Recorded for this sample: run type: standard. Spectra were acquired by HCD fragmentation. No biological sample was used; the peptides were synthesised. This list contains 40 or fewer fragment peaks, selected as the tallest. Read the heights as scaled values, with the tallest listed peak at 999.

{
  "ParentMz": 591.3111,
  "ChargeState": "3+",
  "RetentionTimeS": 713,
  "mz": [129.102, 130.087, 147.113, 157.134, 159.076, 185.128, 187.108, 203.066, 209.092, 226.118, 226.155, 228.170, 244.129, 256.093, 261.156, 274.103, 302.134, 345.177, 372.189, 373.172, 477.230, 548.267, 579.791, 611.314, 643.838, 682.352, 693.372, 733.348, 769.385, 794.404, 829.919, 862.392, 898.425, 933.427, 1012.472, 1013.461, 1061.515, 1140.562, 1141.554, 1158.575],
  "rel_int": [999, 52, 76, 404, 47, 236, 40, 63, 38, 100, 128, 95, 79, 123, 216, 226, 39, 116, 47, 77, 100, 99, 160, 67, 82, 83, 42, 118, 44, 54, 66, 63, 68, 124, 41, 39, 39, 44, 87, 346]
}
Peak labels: 129.10 (y1-18), 130.09 (y1-17), 147.11 (y1), 157.13 (a2), 159.08 (internal AS), 185.13 (b2), 203.07 (internal SD), 226.16 (internal KP), 228.17 (internal VK), 244.13 (y2-17), 256.09 (internal ASD-18), 261.16 (y2), 274.10 (internal ASD), 302.13 (internal SDV), 372.19 (y3-18), 373.17 (y3-17), 477.23 (y4), 548.27 (y5), 579.79 (y11^2+), 611.31 (internal PKAEGQ), 643.84 (y12^2+), 693.37 (y13^2+), 733.35 (y7), 794.40 (y15^2+), 829.92 (y16^2+), 862.39 (y8), 933.43 (y9), 1061.52 (y10), 1140.56 (y11-18), 1141.55 (y11-17), 1158.58 (y11)
Proposed sequence: IASDVKPKAEGQASENK
Estimated probability: 99%
Elemental formula: C74H126N22O28; Precursor mass error: +0.2 ppm; Intensity explained: 89%; Stretches of unproven order: S3-D4, G11-Q12, S14-E15